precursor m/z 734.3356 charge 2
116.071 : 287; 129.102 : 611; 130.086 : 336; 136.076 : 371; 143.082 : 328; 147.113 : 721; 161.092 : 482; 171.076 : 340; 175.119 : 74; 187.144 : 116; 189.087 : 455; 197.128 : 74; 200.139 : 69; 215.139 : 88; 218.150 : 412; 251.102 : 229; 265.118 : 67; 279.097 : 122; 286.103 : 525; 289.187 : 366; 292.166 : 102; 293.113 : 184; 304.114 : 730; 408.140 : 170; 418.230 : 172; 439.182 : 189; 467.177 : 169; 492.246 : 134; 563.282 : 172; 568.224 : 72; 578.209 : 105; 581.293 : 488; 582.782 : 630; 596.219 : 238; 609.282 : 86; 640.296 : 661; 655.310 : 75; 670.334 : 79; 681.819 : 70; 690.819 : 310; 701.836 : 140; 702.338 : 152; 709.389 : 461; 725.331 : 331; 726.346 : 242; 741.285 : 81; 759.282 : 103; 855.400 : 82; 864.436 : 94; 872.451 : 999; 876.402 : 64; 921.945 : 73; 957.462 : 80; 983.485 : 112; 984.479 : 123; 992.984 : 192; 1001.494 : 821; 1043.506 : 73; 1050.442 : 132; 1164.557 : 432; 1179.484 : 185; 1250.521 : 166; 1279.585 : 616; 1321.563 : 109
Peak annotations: y1-H2O (129.102); y1-NH3 (130.086); immonium Y (136.076); internal-AA (143.082); y1 (147.113); a2 (161.092); b2-H2O (171.076); b2 (189.087); y2-H2O (200.139); y2 (218.150); internal-DY-CO (251.102); internal-YE-CO (265.118); internal-DY (279.097); b3-H2O (286.103); y3 (289.187); internal-YK (292.166); internal-YE (293.113); b3 (304.114); internal-DYE (408.140); y4 (418.230); a4 (439.182); b4 (467.177); y8-H2O^2 (492.246); y5-H2O (563.282); a5 (568.224); b5-H2O (578.209); y5 (581.293); y9^2 (582.782); b5 (596.219); y10^2 (640.296); y11-H2O^2 (681.819); y11^2 (690.819); y6 (709.389); precursor-H2O^2 (725.331); b6 (759.282); y7 (872.451); y8-H2O (983.485); y8-H2O+i (984.479); y8 (1001.494); b8 (1050.442); y9 (1164.557); b9 (1179.484); b10 (1250.521); y10 (1279.585); b11 (1321.563)
Call: STDYEYKYEAAK
P(correct): 0.99
Lower-ranked matches: none
Precursor error: +0.1 ppm
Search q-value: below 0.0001

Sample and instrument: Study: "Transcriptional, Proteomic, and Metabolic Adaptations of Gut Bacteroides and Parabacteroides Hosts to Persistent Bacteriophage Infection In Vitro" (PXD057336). The digest was prepared with trypsin. Fragmentation by HCD; spectra measured on Orbitrap Exploris 480.